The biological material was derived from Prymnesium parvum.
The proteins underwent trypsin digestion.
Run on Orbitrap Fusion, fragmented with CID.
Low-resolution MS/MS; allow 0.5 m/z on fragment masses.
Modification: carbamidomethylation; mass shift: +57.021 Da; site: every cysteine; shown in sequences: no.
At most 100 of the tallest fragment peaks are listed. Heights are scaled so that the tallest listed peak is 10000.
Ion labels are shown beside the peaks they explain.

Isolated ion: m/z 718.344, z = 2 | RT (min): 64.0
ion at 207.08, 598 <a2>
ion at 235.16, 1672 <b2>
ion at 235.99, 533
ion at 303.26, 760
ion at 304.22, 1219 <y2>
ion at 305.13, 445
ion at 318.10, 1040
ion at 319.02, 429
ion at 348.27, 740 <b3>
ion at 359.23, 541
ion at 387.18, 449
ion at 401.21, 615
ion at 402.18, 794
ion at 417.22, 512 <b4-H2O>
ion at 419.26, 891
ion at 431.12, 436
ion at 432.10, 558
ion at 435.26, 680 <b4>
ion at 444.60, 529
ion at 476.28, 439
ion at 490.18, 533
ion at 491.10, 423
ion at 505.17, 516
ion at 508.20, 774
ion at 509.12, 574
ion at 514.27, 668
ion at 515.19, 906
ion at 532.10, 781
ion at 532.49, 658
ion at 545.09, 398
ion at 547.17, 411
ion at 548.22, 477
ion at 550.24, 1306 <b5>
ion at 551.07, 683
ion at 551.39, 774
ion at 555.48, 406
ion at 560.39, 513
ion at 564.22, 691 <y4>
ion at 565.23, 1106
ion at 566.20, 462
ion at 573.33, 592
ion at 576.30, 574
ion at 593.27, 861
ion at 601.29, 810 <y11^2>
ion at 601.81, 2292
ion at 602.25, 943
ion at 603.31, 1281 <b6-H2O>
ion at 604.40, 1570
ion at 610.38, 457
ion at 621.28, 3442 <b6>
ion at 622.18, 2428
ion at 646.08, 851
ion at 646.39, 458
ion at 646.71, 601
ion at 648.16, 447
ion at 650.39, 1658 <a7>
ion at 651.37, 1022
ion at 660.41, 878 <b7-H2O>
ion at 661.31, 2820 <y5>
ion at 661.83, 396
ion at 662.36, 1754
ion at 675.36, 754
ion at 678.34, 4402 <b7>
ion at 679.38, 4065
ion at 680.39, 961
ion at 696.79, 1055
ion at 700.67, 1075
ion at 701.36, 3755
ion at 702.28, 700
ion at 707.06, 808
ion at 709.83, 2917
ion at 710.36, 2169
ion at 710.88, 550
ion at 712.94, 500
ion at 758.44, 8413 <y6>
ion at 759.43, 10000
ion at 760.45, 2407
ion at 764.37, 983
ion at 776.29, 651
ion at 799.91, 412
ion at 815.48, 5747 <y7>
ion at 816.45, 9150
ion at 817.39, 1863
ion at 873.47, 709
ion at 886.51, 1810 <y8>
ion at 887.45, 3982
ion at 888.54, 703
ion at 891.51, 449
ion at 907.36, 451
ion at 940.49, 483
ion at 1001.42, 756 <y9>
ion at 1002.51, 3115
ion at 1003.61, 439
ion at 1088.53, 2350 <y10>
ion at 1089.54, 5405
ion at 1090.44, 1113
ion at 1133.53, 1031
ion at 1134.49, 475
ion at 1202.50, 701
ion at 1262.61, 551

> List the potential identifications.
1) YAISDAGPPPYER, 99%

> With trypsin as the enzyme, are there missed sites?
Zero.

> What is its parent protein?
EF-hand domain-containing protein (AB1Y20_008507, A0AB34ITA6), residues 399 to 411.

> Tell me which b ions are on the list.
b2, b3, b4, b5, b6 and b7.

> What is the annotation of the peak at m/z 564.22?
m/z 564.22 is y4: the last 4 residues (PYER), charge 1+.